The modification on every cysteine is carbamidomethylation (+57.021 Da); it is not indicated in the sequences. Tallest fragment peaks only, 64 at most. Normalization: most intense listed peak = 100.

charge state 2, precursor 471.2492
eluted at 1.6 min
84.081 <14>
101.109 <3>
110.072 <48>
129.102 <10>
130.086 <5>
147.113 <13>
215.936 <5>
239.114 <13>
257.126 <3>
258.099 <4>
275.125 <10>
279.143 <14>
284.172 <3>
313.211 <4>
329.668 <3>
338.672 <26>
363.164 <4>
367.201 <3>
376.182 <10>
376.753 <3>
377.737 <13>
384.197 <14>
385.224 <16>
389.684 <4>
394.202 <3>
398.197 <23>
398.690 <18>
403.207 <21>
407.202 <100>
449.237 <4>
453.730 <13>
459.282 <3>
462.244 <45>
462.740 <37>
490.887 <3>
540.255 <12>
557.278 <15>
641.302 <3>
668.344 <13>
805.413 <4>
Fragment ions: 110.072 Imm-H, 462.244 p-H2O^2+, 462.740 p-NH3^2+, 398.197 b6^2+, 385.224 y3, 557.278 b4, 384.197 y6-H2O^2+, 84.081 Imm-K-NH3, 279.143 b4^2+, 147.113 y1, 239.114 internal TH, 540.255 b4-NH3, 129.102 y1-H2O, 130.086 y1-NH3, 313.211 b2, 389.684 b6-NH3^2+, 329.668 b5^2+, 641.302 b5-NH3, 284.172 y2, 101.109 Imm-K
Proposed peptide: RREDTHK
Confidence: probable, 90%
Mods: none | Molecular formula: C37H64N16O13 | Error: -0.0 ppm | Intensity explained: 53% | Neutral mass: 940.484 Da | Order not fixed by the main ion series: E3-D4

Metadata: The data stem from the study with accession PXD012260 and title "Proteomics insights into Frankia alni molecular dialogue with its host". The sample analysed here came from Frankia alni ACN14a. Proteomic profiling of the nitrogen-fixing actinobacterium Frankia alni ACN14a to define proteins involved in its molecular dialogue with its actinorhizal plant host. The sample: strain: ACN14a. The proteins had been digested by trypsin. Instrument: Q Exactive.